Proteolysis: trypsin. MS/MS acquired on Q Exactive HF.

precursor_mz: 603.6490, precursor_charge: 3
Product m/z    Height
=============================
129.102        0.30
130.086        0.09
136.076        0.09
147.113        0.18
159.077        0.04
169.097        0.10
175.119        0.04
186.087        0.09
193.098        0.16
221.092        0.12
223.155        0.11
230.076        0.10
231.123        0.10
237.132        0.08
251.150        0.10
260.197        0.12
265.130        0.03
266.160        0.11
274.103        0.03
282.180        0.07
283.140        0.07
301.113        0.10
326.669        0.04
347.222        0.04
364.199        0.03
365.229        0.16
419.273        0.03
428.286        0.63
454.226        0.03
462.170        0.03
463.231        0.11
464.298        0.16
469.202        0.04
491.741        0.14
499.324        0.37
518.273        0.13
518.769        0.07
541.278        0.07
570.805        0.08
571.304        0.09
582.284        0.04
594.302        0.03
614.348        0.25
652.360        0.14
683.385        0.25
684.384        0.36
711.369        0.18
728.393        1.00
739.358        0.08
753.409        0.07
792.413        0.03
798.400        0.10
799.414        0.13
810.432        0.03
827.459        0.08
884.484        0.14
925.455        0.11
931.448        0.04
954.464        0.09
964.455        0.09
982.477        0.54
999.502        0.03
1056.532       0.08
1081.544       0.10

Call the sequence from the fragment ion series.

The precursor, m/z 603.6490 with charge state 3+, has neutral mass 1807.925 Da.

y series, reading in from the C-terminus, initial value water plus a proton (19.018):
y1 147.113: +128.095 = K
y2 260.197: +113.084 = L/I
y4 428.286: +168.089 = a gap that fits A + P (order open)
y5 499.324: +71.038 = A
y6 614.348: +115.024 = D
y7 728.393: +114.045 = N
y8 827.459: +99.066 = V
y9 884.484: +57.025 = G
y10 999.502: +115.018 = D
y11 1056.532: +57.030 = G
From the final y ion to the whole peptide (MH+): 752.40 = an unread stretch

b series (read from the N-terminus; start 1.007, a proton):
b2 266.160: +265.153 = a gap that fits H + K (order open)
b3 365.229: +99.069 = V
b4 464.298: +99.069 = V
b6 652.360: +188.062 = a gap that fits G + M, or S + T (order open)
b7 753.409: +101.049 = T
b8 810.432: +57.023 = G
b9 925.455: +115.023 = D
b10 982.477: +57.022 = G
b11 1081.544: +99.067 = V

Putting the steps together: [265.153]VV[188.062]TGDGVNDA[168.089]LK. This is not a full sequence. Leu and Ile weigh the same, so both are written L.

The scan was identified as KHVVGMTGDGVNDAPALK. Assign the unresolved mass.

265.153 Da is KH, whose residues add up to 265.154.
188.062 Da is GM, whose residues add up to 188.062.
168.089 Da is PA, whose residues add up to 168.090.
Peptide mass: 1807.925 Da (calculated).

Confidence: very high, 99%
Fragment matches: 129.10 is y1-18, 130.09 is y1-17, 147.11 is y1, 159.08 is int(TG), 169.10 is int(AP), 230.08 is int(ND), 237.13 is int(HV), 260.20 is y2, 266.16 is b2, 274.10 is int(TGD), 282.18 is int(PAL), 301.11 is int(NDA), 347.22 is b3-18, 365.23 is b3, 428.29 is y4, 454.23 is b9-18^2+, 463.23 is b9^2+, 464.30 is b4, 491.74 is b10^2+, 499.32 is y5, 541.28 is b11^2+, 614.35 is y6, 652.36 is b6, 711.37 is y7-17, 728.39 is y7, 753.41 is b7, 792.41 is b8-18, 810.43 is b8, 827.46 is y8, 884.48 is y9, 925.46 is b9, 982.48 is b10, 999.50 is y10, 1056.53 is y11, 1081.54 is b11